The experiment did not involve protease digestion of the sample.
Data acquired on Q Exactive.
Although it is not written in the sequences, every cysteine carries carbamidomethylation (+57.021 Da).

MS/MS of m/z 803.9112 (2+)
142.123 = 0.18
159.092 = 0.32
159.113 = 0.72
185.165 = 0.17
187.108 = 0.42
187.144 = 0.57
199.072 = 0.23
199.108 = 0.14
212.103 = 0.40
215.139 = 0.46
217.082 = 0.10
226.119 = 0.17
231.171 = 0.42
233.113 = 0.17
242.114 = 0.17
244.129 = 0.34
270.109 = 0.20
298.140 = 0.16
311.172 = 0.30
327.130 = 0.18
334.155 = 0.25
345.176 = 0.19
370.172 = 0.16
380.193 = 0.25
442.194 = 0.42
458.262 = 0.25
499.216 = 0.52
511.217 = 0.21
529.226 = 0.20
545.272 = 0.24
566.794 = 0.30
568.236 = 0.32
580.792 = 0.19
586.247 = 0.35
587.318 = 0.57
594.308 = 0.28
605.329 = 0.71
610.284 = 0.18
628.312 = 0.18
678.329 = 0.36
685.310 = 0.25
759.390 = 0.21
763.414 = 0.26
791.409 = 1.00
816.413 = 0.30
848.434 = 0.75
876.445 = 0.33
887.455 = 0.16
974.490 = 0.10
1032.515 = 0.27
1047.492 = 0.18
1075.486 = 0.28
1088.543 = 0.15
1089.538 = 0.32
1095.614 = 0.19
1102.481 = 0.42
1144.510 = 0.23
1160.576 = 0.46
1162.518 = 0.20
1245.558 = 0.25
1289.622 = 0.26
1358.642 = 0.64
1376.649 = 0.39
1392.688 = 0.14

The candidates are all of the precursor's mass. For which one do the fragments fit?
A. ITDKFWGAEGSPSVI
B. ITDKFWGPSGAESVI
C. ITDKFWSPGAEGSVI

Option B.

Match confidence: 99%
Matched peaks:
231.17	y2
759.39	y8
816.41	y9
1392.69	y13
215.14	b2
458.26	b4
605.33	b5
791.41	b6
848.43	b7
1032.52	b9
1089.54	b10
545.27	b10^2
1160.58	b11
580.79	b11^2
1289.62	b12
1376.65	b13
587.32	b5-18
1358.64	b13-18
187.14	a2
763.41	a6
159.11	int(SV-28)
187.11	int(SV)
199.07	int(TD-18)
217.08	int(TD)
242.11	int(GPS)
244.13	int(DK)
334.16	int(FW)
345.18	int(TDK)
442.19	int(PSGAE)
529.23	int(PSGAES)
159.09	imm W